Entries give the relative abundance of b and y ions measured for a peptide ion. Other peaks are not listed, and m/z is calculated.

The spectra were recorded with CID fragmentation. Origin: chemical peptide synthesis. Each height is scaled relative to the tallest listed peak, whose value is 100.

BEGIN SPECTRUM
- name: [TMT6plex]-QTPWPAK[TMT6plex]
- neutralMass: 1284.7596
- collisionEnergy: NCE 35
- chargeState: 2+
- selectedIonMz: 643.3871
Ion m/z | INTENSITY | assignment
--- | --- | ---
358.229 | 44 | b1
365.726 | 1 | y4++
376.276 | 23 | y1
414.252 | 2 | y5++
447.313 | 4 | y2
459.276 | 60 | b2
464.776 | 2 | y6++
544.366 | 80 | y3
556.329 | 2 | b3
730.445 | 11 | y4
742.409 | 28 | b4
827.498 | 100 | y5
839.461 | 1 | b5
910.498 | 12 | b6
928.545 | 35 | y6
END SPECTRUM

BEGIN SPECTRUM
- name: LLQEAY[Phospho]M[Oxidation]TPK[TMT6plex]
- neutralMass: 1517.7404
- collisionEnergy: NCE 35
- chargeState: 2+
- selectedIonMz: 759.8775
Ion m/z | INTENSITY | assignment
--- | --- | ---
227.175 | 1 | b2
355.234 | 6 | b3
376.276 | 37 | y1
473.328 | 100 | y2
482.724 | 2 | y5++
484.277 | 7 | b4
518.243 | 2 | y6++
555.314 | 12 | b5
574.376 | 25 | y3
582.764 | 6 | y7++
646.793 | 40 | y8++
703.335 | 12 | y9++
721.412 | 45 | y4
798.343 | 9 | b6
945.379 | 11 | b7
964.441 | 31 | y5
1035.478 | 19 | y6
1046.426 | 30 | b8
1143.479 | 9 | b9
1164.521 | 4 | y7
1292.579 | 2 | y8
END SPECTRUM

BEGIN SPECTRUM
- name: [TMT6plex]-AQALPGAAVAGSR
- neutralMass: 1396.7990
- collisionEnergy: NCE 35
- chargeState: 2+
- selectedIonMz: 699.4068
Ion m/z | INTENSITY | assignment
--- | --- | ---
280.661 | 2 | y6++
301.207 | 14 | b1
319.172 | 2 | y3
344.690 | 2 | y8++
390.210 | 5 | y4
393.217 | 2 | y9++
429.266 | 27 | b2
449.759 | 2 | y10++
485.277 | 2 | y11++
489.278 | 4 | y5
500.303 | 43 | b3
549.307 | 4 | y12++
560.315 | 6 | y6
613.387 | 81 | b4
631.352 | 7 | y7
688.374 | 15 | y8
767.461 | 5 | b6
785.426 | 100 | y9
838.498 | 11 | b7
898.510 | 25 | y10
909.536 | 11 | b8
969.548 | 32 | y11
1008.604 | 10 | b9
1079.641 | 10 | b10
1097.606 | 28 | y12
1136.662 | 3 | b11
1223.695 | 12 | b12
END SPECTRUM

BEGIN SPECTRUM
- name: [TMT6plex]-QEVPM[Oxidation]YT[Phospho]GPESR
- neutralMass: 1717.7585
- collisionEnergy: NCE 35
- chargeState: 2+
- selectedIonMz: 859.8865
Ion m/z | INTENSITY | assignment
--- | --- | ---
262.151 | 10 | y2
358.229 | 11 | b1
445.176 | 4 | y7++
487.271 | 41 | b2
488.246 | 15 | y4
518.694 | 3 | y8++
545.268 | 100 | y5
567.220 | 1 | y9++
586.340 | 59 | b3
616.755 | 8 | y10++
681.276 | 7 | y11++
683.393 | 3 | b4
726.282 | 10 | y6
830.428 | 16 | b5
889.345 | 3 | y7
993.491 | 6 | b6
1036.380 | 5 | y8
1133.433 | 28 | y9
1174.505 | 2 | b7
1231.527 | 5 | b8
1232.502 | 7 | y10
1361.544 | 7 | y11
1457.622 | 6 | b10
1544.654 | 6 | b11
END SPECTRUM

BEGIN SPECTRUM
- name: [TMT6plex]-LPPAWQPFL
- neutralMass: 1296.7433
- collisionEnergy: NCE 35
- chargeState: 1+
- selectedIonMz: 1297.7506
Ion m/z | INTENSITY | assignment
--- | --- | ---
608.397 | 4 | b4
794.476 | 12 | b5
858.451 | 1 | y7
922.535 | 41 | b6
955.504 | 100 | y8
1166.656 | 8 | b8
END SPECTRUM

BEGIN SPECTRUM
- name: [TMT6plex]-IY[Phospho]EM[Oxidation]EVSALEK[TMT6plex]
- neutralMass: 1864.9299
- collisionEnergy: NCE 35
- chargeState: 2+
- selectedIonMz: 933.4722
Ion m/z | INTENSITY | assignment
--- | --- | ---
343.254 | 46 | b1
376.276 | 92 | y1
388.739 | 1 | y5++
502.795 | 2 | y7++
505.318 | 40 | y2
576.313 | 7 | y8++
586.284 | 42 | b2
618.402 | 36 | y3
640.834 | 3 | y9++
689.440 | 34 | y4
715.327 | 38 | b3
762.349 | 6 | y10++
776.472 | 100 | y5
862.362 | 59 | b4
875.540 | 85 | y6
991.405 | 21 | b5
1004.583 | 23 | y7
1090.473 | 53 | b6
1151.618 | 17 | y8
1177.505 | 4 | b7
1248.542 | 11 | b8
1280.661 | 5 | y9
1361.626 | 21 | b9
1490.669 | 36 | b10
1523.690 | 13 | y10
END SPECTRUM

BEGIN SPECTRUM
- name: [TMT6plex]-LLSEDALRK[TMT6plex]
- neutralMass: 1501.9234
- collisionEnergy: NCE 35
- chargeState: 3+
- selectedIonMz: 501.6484
Ion m/z | INTENSITY | assignment
--- | --- | ---
266.692 | 1 | y2++
323.234 | 1 | y3++
343.254 | 5 | b1
358.753 | 100 | y4++
376.276 | 15 | y1
416.266 | 28 | y5++
456.338 | 7 | b2
480.787 | 2 | y6++
524.303 | 5 | y7++
543.370 | 4 | b3
564.335 | 7 | b8++
580.845 | 15 | y8++
672.413 | 24 | b4
787.440 | 50 | b5
858.477 | 7 | b6
971.561 | 1 | b7
END SPECTRUM

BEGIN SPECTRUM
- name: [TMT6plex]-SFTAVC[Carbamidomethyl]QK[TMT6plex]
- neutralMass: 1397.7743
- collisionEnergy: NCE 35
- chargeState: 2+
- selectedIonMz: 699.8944
Ion m/z | INTENSITY | assignment
--- | --- | ---
317.202 | 26 | b1
376.276 | 34 | y1
464.271 | 27 | b2
504.334 | 24 | y2
541.797 | 1 | y7++
565.318 | 43 | b3
636.355 | 72 | b4
664.365 | 100 | y3
735.424 | 63 | b5
763.433 | 53 | y4
834.471 | 52 | y5
895.455 | 20 | b6
935.518 | 52 | y6
1023.513 | 19 | b7
1082.587 | 34 | y7
END SPECTRUM

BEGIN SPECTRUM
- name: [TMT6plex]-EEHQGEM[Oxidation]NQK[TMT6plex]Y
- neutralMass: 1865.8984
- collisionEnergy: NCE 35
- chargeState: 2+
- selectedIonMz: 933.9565
Ion m/z | INTENSITY | assignment
--- | --- | ---
359.213 | 25 | b1
488.255 | 58 | b2
539.339 | 24 | y2
600.761 | 3 | b8++
621.803 | 3 | y8++
625.314 | 47 | b3
664.791 | 2 | b9++
667.398 | 14 | y3
690.332 | 5 | y9++
753.373 | 73 | b4
754.854 | 19 | y10++
781.441 | 22 | y4
810.394 | 20 | b5
843.419 | 100 | b10++
939.437 | 26 | b6
1057.519 | 4 | y6
1086.472 | 9 | b7
1114.540 | 52 | y7
1200.515 | 9 | b8
1242.599 | 20 | y8
1328.574 | 14 | b9
1379.657 | 34 | y9
1508.700 | 13 | y10
END SPECTRUM

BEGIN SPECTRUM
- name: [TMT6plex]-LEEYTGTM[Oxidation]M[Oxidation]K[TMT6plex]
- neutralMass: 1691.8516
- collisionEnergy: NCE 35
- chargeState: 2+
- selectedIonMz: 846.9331
Ion m/z | INTENSITY | assignment
--- | --- | ---
343.254 | 34 | b1
376.276 | 19 | y1
472.297 | 65 | b2
523.311 | 13 | y2
601.339 | 100 | b3
670.347 | 12 | y3
675.810 | 1 | y9++
764.403 | 96 | b4
771.394 | 11 | y4
828.416 | 46 | y5
865.450 | 75 | b5
922.472 | 14 | b6
929.463 | 32 | y6
1023.520 | 23 | b7
1092.527 | 56 | y7
1170.555 | 14 | b8
1221.569 | 32 | y8
1317.590 | 8 | b9
1350.612 | 28 | y9
END SPECTRUM

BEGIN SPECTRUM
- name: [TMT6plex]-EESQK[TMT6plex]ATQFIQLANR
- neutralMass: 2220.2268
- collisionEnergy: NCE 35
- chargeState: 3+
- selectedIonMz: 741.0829
Ion m/z | INTENSITY | assignment
--- | --- | ---
289.162 | 2 | y2
301.174 | 10 | y5++
357.716 | 1 | y6++
359.213 | 16 | b1
360.199 | 8 | y3
431.251 | 6 | y7++
473.283 | 11 | y4
488.255 | 19 | b2
495.280 | 1 | y8++
530.806 | 37 | b5++
545.804 | 2 | y9++
566.324 | 34 | b6++
575.287 | 11 | b3
581.322 | 3 | y10++
601.342 | 16 | y5
616.848 | 21 | b7++
680.877 | 76 | b8++
703.346 | 12 | b4
714.426 | 24 | y6
754.411 | 68 | b9++
759.951 | 13 | y11++
810.953 | 57 | b10++
823.981 | 7 | y12++
861.494 | 29 | y7
867.497 | 50 | y13++
874.983 | 100 | b11++
932.018 | 51 | y14++
967.043 | 13 | b13++
989.553 | 24 | y8
1024.065 | 50 | b14++
1060.604 | 2 | b5
1090.600 | 19 | y9
1131.641 | 2 | b6
1161.637 | 16 | y10
1232.689 | 1 | b7
1360.747 | 1 | b8
1620.900 | 1 | b10
END SPECTRUM

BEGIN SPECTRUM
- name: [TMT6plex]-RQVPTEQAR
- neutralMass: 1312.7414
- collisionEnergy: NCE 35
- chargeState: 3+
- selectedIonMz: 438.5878
Ion m/z | INTENSITY | assignment
--- | --- | ---
175.119 | 29 | y1
193.639 | 14 | b1++
246.156 | 6 | y2
252.132 | 1 | y4++
257.669 | 46 | b2++
302.656 | 2 | y5++
307.203 | 19 | b3++
351.182 | 33 | y6++
355.729 | 14 | b4++
374.215 | 33 | y3
386.271 | 24 | b1
400.717 | 6 | y7++
406.253 | 33 | b5++
464.746 | 2 | y8++
470.774 | 82 | b6++
503.257 | 29 | y4
514.330 | 15 | b2
534.804 | 100 | b7++
570.322 | 73 | b8++
604.305 | 36 | y5
613.398 | 8 | b3
701.358 | 89 | y6
800.426 | 14 | y7
811.499 | 1 | b5
928.485 | 3 | y8
940.541 | 3 | b6
END SPECTRUM